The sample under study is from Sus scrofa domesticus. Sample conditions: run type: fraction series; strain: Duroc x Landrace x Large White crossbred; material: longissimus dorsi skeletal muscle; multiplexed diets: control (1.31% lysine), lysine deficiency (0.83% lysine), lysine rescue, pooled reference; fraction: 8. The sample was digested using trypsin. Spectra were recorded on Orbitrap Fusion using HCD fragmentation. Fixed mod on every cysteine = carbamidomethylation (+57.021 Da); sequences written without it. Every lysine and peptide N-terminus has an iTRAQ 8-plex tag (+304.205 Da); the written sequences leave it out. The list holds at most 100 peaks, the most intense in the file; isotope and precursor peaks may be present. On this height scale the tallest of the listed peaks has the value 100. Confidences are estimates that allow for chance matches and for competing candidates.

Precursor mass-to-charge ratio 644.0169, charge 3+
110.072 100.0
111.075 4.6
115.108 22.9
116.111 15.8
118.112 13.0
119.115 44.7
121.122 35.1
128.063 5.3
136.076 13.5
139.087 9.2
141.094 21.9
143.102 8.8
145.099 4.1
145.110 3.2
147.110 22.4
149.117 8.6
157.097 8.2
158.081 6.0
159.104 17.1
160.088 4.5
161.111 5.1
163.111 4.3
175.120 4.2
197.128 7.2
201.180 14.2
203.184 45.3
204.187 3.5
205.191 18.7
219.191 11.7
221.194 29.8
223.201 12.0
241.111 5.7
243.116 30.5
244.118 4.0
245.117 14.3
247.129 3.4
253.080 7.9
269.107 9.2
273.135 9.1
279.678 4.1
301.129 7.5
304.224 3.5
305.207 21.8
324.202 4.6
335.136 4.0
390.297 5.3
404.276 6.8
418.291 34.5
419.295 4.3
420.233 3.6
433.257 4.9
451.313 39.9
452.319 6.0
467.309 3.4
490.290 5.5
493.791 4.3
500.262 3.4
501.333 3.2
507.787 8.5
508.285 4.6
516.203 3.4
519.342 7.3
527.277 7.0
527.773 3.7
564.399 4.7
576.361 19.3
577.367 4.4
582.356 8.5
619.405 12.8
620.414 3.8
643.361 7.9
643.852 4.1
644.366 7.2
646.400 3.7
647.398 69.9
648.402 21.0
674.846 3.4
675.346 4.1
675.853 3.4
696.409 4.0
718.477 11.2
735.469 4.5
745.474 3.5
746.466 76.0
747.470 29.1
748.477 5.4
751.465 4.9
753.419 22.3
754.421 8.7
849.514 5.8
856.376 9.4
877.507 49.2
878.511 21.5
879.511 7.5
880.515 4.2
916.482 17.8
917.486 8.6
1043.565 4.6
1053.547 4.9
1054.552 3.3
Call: LTGAVMHYGNMK, very high
Mods: only the fixed ones
Elemental formula: C71[13C]14H140N22[15N]2O22S2
Precursor mass error: -7.1 ppm
Explained intensity: 64%
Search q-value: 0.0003
Precursor neutral mass: 1929.029 Da
Order taken from the database: none
Fragment assignments: 451.313 -> y1; 582.356 -> y2; 696.409 -> y3; 753.419 -> y4; 916.482 -> y5; 1053.547 -> y6; 527.277 -> y6++; 418.291 -> b1; 519.342 -> b2; 576.361 -> b3; 647.398 -> b4; 746.466 -> b5; 877.507 -> b6; 507.787 -> b7++; 674.846 -> b10++; 501.333 -> b2-H2O; 390.297 -> a1; 619.405 -> a4; 718.477 -> a5; 849.514 -> a6; 241.111 -> internal MH-CO; 269.107 -> internal MH; 273.135 -> internal HY-CO; 301.129 -> internal HY; 335.136 -> internal YGN; 110.072 -> H immonium; 136.076 -> Y immonium; 115.108 -> reporter; 116.111 -> reporter; 118.112 -> reporter; 119.115 -> reporter; 121.122 -> reporter; 111.075 -> H immonium iso1; 419.295 -> b1 iso1; 452.319 -> y1 iso1; 508.285 -> b7++ iso1; 577.367 -> b3 iso1; 620.414 -> a4 iso1; 648.402 -> b4 iso1; 675.346 -> b10++ iso1; 675.853 -> b10++ iso2; 747.470 -> b5 iso1; 748.477 -> b5 iso2; 754.421 -> y4 iso1; 878.511 -> b6 iso1; 879.511 -> b6 iso2; 880.515 -> b6 iso3; 917.486 -> y5 iso1; 1054.552 -> y6 iso1